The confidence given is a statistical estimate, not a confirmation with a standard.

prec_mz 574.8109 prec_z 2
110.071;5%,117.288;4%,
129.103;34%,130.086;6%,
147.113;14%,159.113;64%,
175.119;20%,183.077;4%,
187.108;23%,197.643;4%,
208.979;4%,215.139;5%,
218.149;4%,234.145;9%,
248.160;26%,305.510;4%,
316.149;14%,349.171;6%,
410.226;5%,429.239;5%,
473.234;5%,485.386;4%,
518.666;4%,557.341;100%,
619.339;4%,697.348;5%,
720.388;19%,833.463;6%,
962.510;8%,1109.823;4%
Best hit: SVEITKQDTK
Probability: 0.99
PTMs: none
Elemental formula: C48H85N13O19
Share of listed intensity explained: 56%
Backbone bonds with an ion: 6 of 9
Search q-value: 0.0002
From protein: RUN and FYVE domain-containing protein 1 (RUFY1, Q96T51)
Order not fixed by the main ion series: S1-V2, K6-D8
Identified fragments: 129.103 (y1-H2O), 130.086 (y1-NH3), 147.113 (y1), 159.113 (a2), 187.108 (b2), 215.139 (internal IT), 248.160 (y2), 316.149 (b3), 429.239 (b4), 473.234 (y4-H2O), 619.339 (y5), 720.388 (y6), 833.463 (y7), 962.510 (y8)

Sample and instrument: Material from Homo sapiens was analysed. Sample details: run type: fraction series; material: kidney cortex biopsy, pooled; fraction: gel slice 09. The digestion used trypsin. Spectra were acquired on Q Exactive HF.